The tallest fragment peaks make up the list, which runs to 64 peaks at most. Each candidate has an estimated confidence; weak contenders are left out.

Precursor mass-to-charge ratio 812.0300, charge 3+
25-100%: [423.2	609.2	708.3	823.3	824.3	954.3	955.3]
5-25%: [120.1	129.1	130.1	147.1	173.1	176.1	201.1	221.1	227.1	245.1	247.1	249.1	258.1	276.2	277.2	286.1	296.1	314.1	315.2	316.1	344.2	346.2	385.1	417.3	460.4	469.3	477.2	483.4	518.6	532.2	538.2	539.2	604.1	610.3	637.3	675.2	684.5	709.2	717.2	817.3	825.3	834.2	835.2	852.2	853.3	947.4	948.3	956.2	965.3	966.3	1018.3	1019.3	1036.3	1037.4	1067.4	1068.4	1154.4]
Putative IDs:
1) FTIDC[Carbamidomethyl]TNIAEDSIMDVADFEK 99%
Modified residues: carbamidomethylation on C5 | Elemental formula: C104H160N24O39S2 | Matched intensity: 76% | Cleavages seen: 16 of 20 | From protein: Large ribosomal subunit protein eL22 (RpL22, P50887) | Order not fixed by the main ion series: F1-T2, I3-D4, T6-N7, E10-D11
Annotated peaks: [(120.1, "Imm-F"), (129.1, "y1-H2O"), (147.1, "y1"), (221.1, "a2"), (249.1, "b2"), (258.1, "y2-H2O"), (276.2, "y2"), (344.2, "b3-H2O"), (423.2, "y3"), (477.2, "b4"), (483.4, "b8^2"), (538.2, "y4"), (539.2, "y4 iso1"), (609.2, "y5"), (610.3, "y5 iso1"), (637.3, "b5"), (675.2, "b12-H2O^2"), (684.5, "b12^2"), (708.3, "y6"), (709.2, "y6 iso1"), (823.3, "y7"), (824.3, "y7 iso1"), (834.2, "b7-H2O"), (852.2, "b7"), (853.3, "b7 iso1"), (947.4, "b8-H2O"), (948.3, "b8-H2O iso1"), (954.3, "y8"), (955.3, "y8 iso1"), (965.3, "b8"), (966.3, "b8 iso1"), (1018.3, "b9-H2O"), (1019.3, "b9-NH3"), (1036.3, "b9"), (1037.4, "b9 iso1"), (1067.4, "y9"), (1068.4, "y9 iso1"), (1154.4, "y10")]

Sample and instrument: The study covers Drosophila melanogaster and Homo sapiens. Sample details: strain: S2. The enzyme used for digestion was trypsin. The spectra were recorded on Orbitrap Fusion. Fragments were measured at unit resolution, so match them within 0.5 m/z.